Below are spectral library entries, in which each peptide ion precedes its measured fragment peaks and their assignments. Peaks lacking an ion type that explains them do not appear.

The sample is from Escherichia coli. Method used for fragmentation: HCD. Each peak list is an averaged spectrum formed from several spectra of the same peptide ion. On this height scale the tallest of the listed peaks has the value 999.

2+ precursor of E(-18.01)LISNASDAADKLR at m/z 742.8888
1147.578[443] = y11;
1130.554[189] = y11-NH3;
1060.546[342] = y10;
1043.521[115] = y10-NH3;
946.500[648] = y9;
875.464[999] = y8;
788.431[386] = y7;
734.384[373] = p-NH3^2;
733.889[153] = p-H2O^2;
673.405[448] = y6;
630.835[174] = y12^2;
610.323[555] = b6;
602.365[203] = y5;
574.293[659] = y11^2;
565.781[149] = y11-NH3^2;
531.334[119] = y4;
530.777[211] = y10^2;
521.275[109] = b5-H2O;
473.754[135] = y9^2;
425.243[192] = b4;
416.301[346] = y3;
407.230[100] = b4-H2O;
338.210[539] = b3;
310.215[301] = a3;
288.205[194] = y2;
244.131[156] = int. DK;
202.084[175] = int. SN;
201.124[198] = int. IS;
197.130[93] = a2;
186.089[102] = int. NA;
183.114[97] = int. IS-H2O;
175.120[502] = y1;
173.130[113] = int. IS-CO
Estimated confidence: 0.99

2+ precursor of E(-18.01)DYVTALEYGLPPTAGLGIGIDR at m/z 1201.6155
1499.822[67] = y15;
1336.759[115] = y14;
1279.744[40] = y13;
1166.653[999] = y12;
1149.631[38] = y12-NH3;
1069.601[95] = y11;
871.508[35] = y9;
800.466[65] = y8;
630.356[51] = y6;
583.830[591] = y12^2;
535.303[58] = y11^2;
460.252[64] = y4;
243.134[44] = int. LE;
175.119[92] = y1;
136.076[169] = imm(Y)
Estimated confidence: 0.99